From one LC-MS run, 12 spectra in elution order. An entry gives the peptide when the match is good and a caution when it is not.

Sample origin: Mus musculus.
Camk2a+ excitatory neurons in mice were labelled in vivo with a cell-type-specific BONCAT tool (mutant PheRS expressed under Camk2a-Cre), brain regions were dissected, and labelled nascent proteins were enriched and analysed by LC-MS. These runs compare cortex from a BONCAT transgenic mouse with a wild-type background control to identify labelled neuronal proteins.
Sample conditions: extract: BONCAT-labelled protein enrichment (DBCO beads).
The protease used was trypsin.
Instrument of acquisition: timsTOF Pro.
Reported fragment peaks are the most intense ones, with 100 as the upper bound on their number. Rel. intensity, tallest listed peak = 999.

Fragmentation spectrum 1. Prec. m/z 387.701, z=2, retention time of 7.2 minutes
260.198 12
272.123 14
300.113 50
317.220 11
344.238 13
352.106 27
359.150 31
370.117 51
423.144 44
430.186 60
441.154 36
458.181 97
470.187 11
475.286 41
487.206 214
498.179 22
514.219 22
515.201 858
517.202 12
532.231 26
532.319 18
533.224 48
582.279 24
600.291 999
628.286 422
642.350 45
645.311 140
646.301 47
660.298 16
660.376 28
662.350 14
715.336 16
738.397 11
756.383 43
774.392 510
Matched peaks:
260.20,y2
317.22,y3
475.29,y5
300.11,b2
458.18,b4
515.20,b5
628.29,b6
370.12,b3-NH3
441.15,b4-NH3
498.18,b5-NH3
272.12,a2
359.15,a3
430.19,a4
487.21,a5
600.29,a6
774.39,parent
First choice: C(pyrocam)RSAGIK (tentative)

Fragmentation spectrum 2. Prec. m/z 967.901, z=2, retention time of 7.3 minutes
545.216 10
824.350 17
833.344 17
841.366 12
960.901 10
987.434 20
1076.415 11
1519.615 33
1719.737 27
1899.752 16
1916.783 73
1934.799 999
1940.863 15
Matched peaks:
833.34,y7
1076.42,y9
1519.62,y14
824.35,y16++
545.22,b6
987.43,b11
841.37,b10-H2O
1934.80,parent
First choice: SEAGAEGGTVQN(deam)GC(cam)QDEPK (good)
Molecular formula: C75H119N23O35S
Matched intensity: 89%
Bonds covered: 6 of 18
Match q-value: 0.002
Order not fixed by the main ion series: S1-A3, G4-A5, G7-V10, G13-K19

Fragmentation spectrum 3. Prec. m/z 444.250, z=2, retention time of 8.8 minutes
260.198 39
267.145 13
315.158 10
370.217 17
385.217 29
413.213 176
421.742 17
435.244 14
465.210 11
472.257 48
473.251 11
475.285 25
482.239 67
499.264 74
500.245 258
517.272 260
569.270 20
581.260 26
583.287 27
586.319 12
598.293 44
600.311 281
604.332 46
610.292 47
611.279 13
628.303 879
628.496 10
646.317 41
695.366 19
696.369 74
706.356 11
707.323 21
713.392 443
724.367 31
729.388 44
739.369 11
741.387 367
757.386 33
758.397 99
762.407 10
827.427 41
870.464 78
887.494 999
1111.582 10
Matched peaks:
260.20,y2
475.29,y4
604.33,y5
413.21,b3
500.25,b4
628.30,b5
741.39,b6
586.32,y5-H2O
267.15,b2-NH3
482.24,b4-H2O
610.29,b5-H2O
611.28,b5-NH3
724.37,b6-NH3
385.22,a3
600.31,a5
713.39,a6
435.24,parent-H2O++
887.49,parent
First choice: (fo)-RVESQLK (good)
Molecular formula: C37H66N12O13
Matched intensity: 78%
Bonds covered: 5 of 6
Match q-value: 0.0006
Order not fixed by the main ion series: R1-V2

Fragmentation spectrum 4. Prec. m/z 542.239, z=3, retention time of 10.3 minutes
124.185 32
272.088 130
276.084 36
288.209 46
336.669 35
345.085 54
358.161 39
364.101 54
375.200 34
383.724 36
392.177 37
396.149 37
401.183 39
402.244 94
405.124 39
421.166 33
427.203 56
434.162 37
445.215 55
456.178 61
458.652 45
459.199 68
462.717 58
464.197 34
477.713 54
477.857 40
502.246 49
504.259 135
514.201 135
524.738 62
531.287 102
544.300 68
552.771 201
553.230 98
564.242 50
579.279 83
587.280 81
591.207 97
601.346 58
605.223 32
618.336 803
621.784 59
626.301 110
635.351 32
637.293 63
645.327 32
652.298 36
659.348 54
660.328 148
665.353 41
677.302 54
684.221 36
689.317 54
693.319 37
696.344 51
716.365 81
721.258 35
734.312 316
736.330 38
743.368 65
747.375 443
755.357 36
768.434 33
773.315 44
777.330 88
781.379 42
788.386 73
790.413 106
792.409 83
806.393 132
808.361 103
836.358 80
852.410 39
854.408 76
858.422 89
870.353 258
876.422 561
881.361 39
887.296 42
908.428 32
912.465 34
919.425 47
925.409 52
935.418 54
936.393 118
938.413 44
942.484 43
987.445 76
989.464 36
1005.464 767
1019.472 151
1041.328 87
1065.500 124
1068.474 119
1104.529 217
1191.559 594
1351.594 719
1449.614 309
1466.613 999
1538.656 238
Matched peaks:
618.34,y4
747.38,y5
876.42,y6
1005.46,y7
1104.53,y8
552.77,y8++
1191.56,y9
1351.59,y10
1466.61,y11
504.26,y3-NH3
858.42,y6-H2O
987.45,y7-H2O
587.28,y9-H2O++
1449.61,y11-NH3
358.16,int(VEE)
First choice: SADC(cam)SVEEEPW(diox)KR (good)
Molecular formula: C66H101N19O27S
Matched intensity: 51%
Bonds covered: 8 of 12
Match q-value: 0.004
Order not fixed by the main ion series: S1-A2, P10-R13

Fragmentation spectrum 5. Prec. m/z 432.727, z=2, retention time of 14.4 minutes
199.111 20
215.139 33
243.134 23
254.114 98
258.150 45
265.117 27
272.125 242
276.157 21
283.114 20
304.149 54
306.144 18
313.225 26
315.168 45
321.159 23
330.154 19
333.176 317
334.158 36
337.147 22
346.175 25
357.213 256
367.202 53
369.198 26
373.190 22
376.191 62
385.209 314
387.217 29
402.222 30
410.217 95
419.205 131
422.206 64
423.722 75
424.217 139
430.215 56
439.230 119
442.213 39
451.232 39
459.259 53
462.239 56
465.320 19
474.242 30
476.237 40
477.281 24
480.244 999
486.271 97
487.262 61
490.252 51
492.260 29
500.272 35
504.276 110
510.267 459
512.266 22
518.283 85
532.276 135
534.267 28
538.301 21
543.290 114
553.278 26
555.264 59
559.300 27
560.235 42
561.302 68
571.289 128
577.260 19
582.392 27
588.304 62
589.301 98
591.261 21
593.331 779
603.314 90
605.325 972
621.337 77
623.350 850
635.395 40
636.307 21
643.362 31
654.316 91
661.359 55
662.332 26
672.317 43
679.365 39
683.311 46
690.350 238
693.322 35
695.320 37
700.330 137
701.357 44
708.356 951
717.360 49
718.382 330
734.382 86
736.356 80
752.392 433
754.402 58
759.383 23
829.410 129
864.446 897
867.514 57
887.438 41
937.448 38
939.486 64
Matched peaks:
276.16,y2
333.18,y3
480.24,y4
593.33,y5
708.36,y6
272.13,b2
385.21,b3
532.28,b4
589.30,b5
258.15,y2-H2O
315.17,y3-H2O
462.24,y4-H2O
690.35,y6-H2O
346.18,y6-NH3++
254.11,b2-H2O
367.20,b3-H2O
571.29,b5-H2O
700.33,b6-H2O
357.21,a3
561.30,a5
423.72,parent-H2O++
424.22,parent-NH3++
864.45,parent
First choice: (fo)-KDLFGEK (good)
Molecular formula: C39H61N9O13
Matched intensity: 49%
Bonds covered: 5 of 6
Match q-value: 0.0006
Order not fixed by the main ion series: E6-K7

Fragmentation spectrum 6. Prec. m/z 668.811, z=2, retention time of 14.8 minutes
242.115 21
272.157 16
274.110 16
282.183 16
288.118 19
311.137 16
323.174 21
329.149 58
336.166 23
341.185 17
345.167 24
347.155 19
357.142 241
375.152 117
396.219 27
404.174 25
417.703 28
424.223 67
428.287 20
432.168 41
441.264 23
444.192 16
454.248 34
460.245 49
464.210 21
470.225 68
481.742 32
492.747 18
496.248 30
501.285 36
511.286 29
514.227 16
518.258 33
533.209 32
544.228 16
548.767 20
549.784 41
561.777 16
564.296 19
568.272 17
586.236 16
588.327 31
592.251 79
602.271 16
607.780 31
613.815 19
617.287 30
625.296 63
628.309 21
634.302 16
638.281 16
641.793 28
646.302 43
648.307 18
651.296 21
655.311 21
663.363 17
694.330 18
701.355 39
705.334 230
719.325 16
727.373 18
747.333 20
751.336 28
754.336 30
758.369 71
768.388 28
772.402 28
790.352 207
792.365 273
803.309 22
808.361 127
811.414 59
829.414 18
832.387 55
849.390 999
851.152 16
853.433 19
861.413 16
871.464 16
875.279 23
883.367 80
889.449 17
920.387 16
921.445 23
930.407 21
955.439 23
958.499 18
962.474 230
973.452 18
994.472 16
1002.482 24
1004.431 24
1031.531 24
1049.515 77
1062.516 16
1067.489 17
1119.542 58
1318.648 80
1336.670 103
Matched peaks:
592.25,y5
705.33,y6
792.37,y7
849.39,y8
962.47,y9
481.74,y9++
1049.52,y10
288.12,b3
375.15,b4
357.14,b4-H2O
470.23,b5-H2O
727.37,b8-H2O
347.16,a4
First choice: (fo)-TSASIGSLC(cam)ADAR (fair) / T(fo)SASIGSLC(cam)ADAR (speculative) / TS(fo)ASIGSLC(cam)ADAR (speculative)

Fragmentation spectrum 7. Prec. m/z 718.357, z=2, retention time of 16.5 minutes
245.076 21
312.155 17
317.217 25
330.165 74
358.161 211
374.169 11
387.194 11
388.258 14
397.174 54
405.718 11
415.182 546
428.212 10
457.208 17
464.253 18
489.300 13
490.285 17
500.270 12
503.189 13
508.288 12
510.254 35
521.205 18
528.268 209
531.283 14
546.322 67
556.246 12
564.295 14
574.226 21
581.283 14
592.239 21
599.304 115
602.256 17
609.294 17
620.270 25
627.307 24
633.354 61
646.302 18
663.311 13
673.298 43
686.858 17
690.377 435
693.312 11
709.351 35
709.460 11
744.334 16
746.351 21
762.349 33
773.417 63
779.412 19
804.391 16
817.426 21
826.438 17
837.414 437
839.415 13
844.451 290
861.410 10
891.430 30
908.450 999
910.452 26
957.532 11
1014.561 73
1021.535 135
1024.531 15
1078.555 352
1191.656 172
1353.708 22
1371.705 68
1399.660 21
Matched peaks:
317.22,y3
388.26,y4
489.30,y5
546.32,y6
633.35,y7
690.38,y8
837.41,y9
908.45,y10
1021.54,y11
1078.56,y12
1191.66,y13
245.08,b2
358.16,b3
415.18,b4
528.27,b5
599.30,b6
746.35,b7
773.42,y9-CH4SO
844.45,y10-CH4SO
891.43,y10-NH3
957.53,y11-CH4SO
1014.56,y12-CH4SO
397.17,b4-H2O
510.25,b5-H2O
581.28,b6-H2O
330.17,a3
500.27,a5
709.35,parent-H2O++
First choice: (fo)-SEIGIAM(ox)GSGTAVAK (good)
Molecular formula: C59H102N16O23S
Matched intensity: 86%
Bonds covered: 11 of 14
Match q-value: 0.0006
Order not fixed by the main ion series: S1-E2, V13-K15

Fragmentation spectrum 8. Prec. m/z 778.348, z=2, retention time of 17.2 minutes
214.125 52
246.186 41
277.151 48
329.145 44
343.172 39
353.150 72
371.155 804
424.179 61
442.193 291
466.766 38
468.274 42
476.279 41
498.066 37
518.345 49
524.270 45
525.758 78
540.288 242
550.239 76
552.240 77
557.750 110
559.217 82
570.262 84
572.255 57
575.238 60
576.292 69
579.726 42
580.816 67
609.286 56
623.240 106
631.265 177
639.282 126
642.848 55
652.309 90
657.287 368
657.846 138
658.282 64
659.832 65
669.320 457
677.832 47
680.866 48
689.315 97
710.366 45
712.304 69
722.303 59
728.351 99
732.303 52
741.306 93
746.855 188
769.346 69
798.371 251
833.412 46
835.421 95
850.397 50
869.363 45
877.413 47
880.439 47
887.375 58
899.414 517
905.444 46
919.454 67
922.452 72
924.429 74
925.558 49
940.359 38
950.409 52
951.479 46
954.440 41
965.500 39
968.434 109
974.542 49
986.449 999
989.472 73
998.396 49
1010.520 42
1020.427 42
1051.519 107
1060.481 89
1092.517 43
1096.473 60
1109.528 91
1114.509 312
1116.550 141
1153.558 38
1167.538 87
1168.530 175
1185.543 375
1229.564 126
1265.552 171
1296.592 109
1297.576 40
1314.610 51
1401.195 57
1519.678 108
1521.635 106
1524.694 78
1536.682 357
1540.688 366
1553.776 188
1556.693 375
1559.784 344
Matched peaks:
246.19,y2
540.29,y4
669.32,y5
798.37,y6
899.41,y7
986.45,y8
1114.51,y9
557.75,y9++
1185.54,y10
1314.61,y11
371.16,b3
442.19,b4
570.26,b5
657.29,b6
887.38,b8
652.31,y5-NH3
835.42,y7-CH4SO
922.45,y8-CH4SO
968.43,y8-H2O
525.76,y9-CH4SO++
1167.54,y10-H2O
1168.53,y10-NH3
1296.59,y11-H2O
1297.58,y11-NH3
353.15,b3-H2O
424.18,b4-H2O
552.24,b5-H2O
639.28,b6-H2O
741.31,b7-NH3
869.36,b8-H2O
998.40,b9-H2O
769.35,parent-H2O++
329.15,int(EAQ)
First choice: (fo)-NVEAQSTEEM(ox)FVK (good)
Molecular formula: C65H102N16O26S
Matched intensity: 52%
Bonds covered: 9 of 12
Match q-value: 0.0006
Order not fixed by the main ion series: N1-V2, M10-F11, V12-K13

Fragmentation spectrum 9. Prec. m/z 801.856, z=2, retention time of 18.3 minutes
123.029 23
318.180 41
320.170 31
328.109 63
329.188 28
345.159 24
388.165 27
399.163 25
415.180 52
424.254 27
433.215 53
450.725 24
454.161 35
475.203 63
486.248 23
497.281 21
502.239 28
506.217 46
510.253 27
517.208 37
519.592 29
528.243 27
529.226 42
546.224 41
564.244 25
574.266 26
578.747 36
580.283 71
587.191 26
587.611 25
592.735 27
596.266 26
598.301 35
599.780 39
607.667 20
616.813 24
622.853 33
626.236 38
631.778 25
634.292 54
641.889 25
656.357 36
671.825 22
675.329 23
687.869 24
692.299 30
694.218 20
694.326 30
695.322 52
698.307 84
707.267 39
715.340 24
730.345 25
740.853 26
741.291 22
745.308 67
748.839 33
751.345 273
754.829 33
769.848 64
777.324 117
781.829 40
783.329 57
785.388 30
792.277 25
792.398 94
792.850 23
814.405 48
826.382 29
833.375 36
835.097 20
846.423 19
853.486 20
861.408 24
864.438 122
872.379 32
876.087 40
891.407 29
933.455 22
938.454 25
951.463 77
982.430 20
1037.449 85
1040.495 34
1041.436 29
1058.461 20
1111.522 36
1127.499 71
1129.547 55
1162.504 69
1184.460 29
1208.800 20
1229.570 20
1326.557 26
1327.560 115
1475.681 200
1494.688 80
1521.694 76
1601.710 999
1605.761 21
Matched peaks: none made
First choice: no reliable match

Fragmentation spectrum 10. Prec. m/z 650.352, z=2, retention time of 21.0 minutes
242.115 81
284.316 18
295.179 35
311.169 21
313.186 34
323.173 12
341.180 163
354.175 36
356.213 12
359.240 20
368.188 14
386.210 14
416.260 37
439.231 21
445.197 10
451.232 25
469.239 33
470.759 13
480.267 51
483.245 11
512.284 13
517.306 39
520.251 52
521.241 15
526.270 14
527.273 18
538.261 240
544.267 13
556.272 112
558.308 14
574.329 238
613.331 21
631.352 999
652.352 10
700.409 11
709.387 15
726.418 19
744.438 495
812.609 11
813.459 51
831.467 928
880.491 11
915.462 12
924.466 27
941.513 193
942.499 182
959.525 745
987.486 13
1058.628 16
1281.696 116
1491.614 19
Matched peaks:
359.24,y3
416.26,y4
517.31,y5
574.33,y6
631.35,y7
744.44,y8
831.47,y9
959.53,y10
480.27,y10++
558.31,y12++
242.12,b3
341.18,b4
469.24,b5
556.27,b6
726.42,y8-H2O
813.46,y9-H2O
941.51,y10-H2O
942.50,y10-NH3
323.17,b4-H2O
451.23,b5-H2O
538.26,b6-H2O
313.19,a4
First choice: (fo)-VGGVQSLGGTGALR (good)
Molecular formula: C54H94N18O19
Matched intensity: 88%
Bonds covered: 10 of 13
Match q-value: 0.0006
Order not fixed by the main ion series: V1-G2, A12-R14

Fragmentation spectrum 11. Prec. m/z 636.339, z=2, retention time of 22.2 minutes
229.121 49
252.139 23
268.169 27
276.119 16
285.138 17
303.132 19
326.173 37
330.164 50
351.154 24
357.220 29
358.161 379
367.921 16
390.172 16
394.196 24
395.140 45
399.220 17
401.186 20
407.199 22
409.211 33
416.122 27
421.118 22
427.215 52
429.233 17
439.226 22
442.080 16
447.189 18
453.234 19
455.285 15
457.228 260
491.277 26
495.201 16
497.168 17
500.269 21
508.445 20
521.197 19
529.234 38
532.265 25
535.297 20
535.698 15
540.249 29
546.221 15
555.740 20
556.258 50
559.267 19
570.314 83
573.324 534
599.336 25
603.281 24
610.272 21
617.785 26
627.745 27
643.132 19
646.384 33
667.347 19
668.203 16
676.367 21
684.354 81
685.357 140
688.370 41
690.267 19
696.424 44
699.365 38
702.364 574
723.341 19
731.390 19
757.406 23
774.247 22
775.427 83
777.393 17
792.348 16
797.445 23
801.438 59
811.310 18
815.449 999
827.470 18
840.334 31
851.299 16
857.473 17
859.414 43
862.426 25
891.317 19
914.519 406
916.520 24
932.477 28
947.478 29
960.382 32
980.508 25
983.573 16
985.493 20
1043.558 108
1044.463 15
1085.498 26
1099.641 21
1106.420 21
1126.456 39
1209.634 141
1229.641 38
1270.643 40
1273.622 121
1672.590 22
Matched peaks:
573.32,y5
702.36,y6
815.45,y7
914.52,y8
1043.56,y9
229.12,b2
358.16,b3
457.23,b4
570.31,b5
699.37,b6
684.35,y6-H2O
797.45,y7-H2O
399.22,y7-H2O++
330.16,a3
429.23,a4
326.17,int(PEV)
427.22,int(PEVT)
First choice: (fo)-TVEVLEPEVTK (good)
Molecular formula: C56H94N12O21
Matched intensity: 61%
Bonds covered: 5 of 10
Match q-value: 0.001
Order not fixed by the main ion series: T1-V2, P7-K11

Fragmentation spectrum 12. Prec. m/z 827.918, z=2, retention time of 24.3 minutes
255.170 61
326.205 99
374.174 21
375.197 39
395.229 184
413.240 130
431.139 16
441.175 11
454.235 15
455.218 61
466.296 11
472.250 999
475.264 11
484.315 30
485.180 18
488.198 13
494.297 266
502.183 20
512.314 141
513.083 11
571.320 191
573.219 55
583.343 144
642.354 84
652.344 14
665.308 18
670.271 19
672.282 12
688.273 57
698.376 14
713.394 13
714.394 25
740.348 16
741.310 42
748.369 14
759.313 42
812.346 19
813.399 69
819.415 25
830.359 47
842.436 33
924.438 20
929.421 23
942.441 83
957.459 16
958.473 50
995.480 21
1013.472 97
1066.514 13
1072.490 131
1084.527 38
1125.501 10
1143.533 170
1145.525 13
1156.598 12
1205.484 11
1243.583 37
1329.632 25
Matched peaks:
375.20,y3
472.25,y4
571.32,y5
642.35,y6
713.39,y7
842.44,y8
957.46,y9
1072.49,y10
1143.53,y11
1329.63,y13
665.31,y13++
255.17,b2
326.21,b3
413.24,b4
512.31,b5
583.34,b6
698.38,b7
813.40,b8
942.44,b9
1013.47,b10
1084.53,b11
455.22,y4-NH3
1125.50,y11-H2O
748.37,y15-H2O++
395.23,b4-H2O
494.30,b5-H2O
924.44,b9-H2O
995.48,b10-H2O
1066.51,b11-H2O
484.32,a5
819.42,parent-NH3++
431.14,int(ADDE)
First choice: (fo)-LIASVADDEAAVPNNK (good)
Molecular formula: C70H115N19O27
Matched intensity: 84%
Bonds covered: 12 of 15
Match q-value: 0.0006
Order not fixed by the main ion series: L1-I2, N14-K16